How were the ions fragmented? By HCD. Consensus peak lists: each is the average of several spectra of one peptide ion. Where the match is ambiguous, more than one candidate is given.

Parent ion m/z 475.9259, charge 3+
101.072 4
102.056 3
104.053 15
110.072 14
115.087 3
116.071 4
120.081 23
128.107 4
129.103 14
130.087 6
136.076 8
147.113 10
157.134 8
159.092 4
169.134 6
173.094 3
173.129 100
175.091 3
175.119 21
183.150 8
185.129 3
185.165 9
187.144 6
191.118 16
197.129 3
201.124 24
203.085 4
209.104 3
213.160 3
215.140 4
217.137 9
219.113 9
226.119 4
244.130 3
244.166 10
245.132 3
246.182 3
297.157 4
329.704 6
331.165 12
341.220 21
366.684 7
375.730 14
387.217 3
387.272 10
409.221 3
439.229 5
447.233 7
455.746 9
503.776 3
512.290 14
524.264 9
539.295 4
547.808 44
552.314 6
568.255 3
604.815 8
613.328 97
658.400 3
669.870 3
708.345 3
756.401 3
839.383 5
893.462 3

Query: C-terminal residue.
R, that is, arginine.

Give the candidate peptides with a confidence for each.
SLMALHDRDVIR (near certain)

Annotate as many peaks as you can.
* 173.13 = a2
* 613.33 = y10^2
* 547.81 = y9^2
* 201.12 = b2
* 175.12 = y1
* 104.05 = imm. M
* 110.07 = imm. H
* 512.29 = y8^2
* 387.27 = y3
* 217.14 = internal LM-CO
* 455.75 = y7^2
* 185.17 = internal VI-CO
* 604.82 = y10-NH3^2
* 157.13 = internal AL-CO
* 447.23 = y7-NH3^2
* 329.70 = y5^2
* 539.30 = y9-NH3^2
* 203.09 = internal MA
* 175.09 = internal MA-CO
* 669.87 = y11^2
* 756.40 = y6-NH3
* 213.16 = internal VI
* 658.40 = y5
* 409.22 = y10^3
* 185.13 = internal AL
* 387.22 = y6^2
* 245.13 = internal LM
* 893.46 = y7-NH3
* 503.78 = y8-NH3^2